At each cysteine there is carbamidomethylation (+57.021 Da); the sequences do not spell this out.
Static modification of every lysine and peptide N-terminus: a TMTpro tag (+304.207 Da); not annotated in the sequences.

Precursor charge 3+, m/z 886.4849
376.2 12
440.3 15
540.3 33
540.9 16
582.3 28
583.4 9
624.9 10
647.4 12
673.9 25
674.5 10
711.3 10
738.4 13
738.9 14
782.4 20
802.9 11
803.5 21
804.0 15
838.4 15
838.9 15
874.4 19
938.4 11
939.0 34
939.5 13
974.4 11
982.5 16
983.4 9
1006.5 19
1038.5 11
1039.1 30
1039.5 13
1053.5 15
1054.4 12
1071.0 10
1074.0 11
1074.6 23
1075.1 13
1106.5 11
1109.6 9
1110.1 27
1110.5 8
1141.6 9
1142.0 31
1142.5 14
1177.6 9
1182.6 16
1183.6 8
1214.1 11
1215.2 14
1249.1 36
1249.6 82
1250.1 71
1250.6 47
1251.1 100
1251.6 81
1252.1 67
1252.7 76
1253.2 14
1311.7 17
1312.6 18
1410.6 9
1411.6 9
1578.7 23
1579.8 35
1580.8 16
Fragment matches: 376.2 -> b1; 440.3 -> y4; 540.3 -> b5^2; 582.3 -> y6; 583.4 -> y6 13C; 647.4 -> b4; 673.9 -> b8^2; 711.3 -> y7; 738.4 -> b9^2; 782.4 -> y8; 802.9 -> b10^2; 838.4 -> b11^2; 874.4 -> b12^2; 939.0 -> b13^2; 974.4 -> b14^2; 982.5 -> y10; 983.4 -> y10 13C; 1006.5 -> y17^2; 1038.5 -> b15^2; 1053.5 -> y11; 1054.4 -> y11 13C; 1071.0 -> y18^2; 1074.0 -> b16^2; 1106.5 -> y19^2; 1109.6 -> b17^2; 1142.0 -> y20^2; 1182.6 -> y12; 1183.6 -> y12 13C; 1311.7 -> y13; 1410.6 -> y14; 1411.6 -> y14 13C; 1578.7 -> y16
Likeliest peptide: AAAEKPAVEEAAEAEAAPAPR (confidence 99%)
Elemental formula: C103[13C]14H191N27[15N]4O38 | Monoisotopic mass: 2656.4317 Da | Precursor mass error: +0.4 ppm | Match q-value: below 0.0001 | Protein match: Ribonuclease E (KY5_2715c, A0A291Q8D8) | Protein's organism: Streptomyces formicae | Residues the ladder does not order: P6-A7, P18-R21

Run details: The sample analysed here came from Streptomyces formicae. Experimental condition: material: whole-cell biomass; medium: SFM agar; time: 5 days growth. Enzymatic digestion was performed using trypsin. Spectra were recorded on Orbitrap Eclipse using CID fragmentation. Expect fragment mass errors of up to 0.5 m/z.